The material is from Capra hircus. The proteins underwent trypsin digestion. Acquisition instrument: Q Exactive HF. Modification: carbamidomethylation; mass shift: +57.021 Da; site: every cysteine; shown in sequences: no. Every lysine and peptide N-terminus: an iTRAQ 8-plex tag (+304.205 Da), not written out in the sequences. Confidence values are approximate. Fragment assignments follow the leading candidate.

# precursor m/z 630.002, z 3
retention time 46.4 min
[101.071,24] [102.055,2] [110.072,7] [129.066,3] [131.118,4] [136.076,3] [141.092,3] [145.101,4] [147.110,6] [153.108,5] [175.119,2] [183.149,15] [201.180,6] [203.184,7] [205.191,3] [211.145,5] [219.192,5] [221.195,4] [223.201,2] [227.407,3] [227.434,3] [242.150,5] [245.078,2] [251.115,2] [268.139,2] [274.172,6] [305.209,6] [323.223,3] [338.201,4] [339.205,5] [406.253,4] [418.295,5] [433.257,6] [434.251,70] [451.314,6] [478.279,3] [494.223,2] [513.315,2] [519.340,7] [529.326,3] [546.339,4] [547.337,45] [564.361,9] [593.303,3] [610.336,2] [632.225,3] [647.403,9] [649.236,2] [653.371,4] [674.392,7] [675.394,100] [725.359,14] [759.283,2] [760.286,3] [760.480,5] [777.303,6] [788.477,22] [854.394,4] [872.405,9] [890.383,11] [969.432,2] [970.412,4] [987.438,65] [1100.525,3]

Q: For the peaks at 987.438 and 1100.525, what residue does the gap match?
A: The two peaks differ by 113.087; this matches leucine or isoleucine (L/I), residue mass 113.084.

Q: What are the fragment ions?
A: 649.236 (y5), 777.303 (y6), 890.383 (y7), 987.438 (y8), 494.223 (y8^2), 1100.525 (y9), 434.251 (b1), 547.337 (b2), 675.394 (b3), 788.477 (b4), 245.078 (y2-18), 632.225 (y5-17), 759.283 (y6-18), 760.286 (y6-17), 969.432 (y8-18), 970.412 (y8-17), 529.326 (b2-18), 406.253 (a1), 519.340 (a2), 647.403 (a3), 760.480 (a4), 183.149 (int. IP-28), 211.145 (int. IP), 242.150 (int. IQ), 725.359 (int. PLQRDD), 101.071 (imm(Q)), 102.055 (imm(E))

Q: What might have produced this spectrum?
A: EIQIIPLQRDDED
Assignment confidence: 99%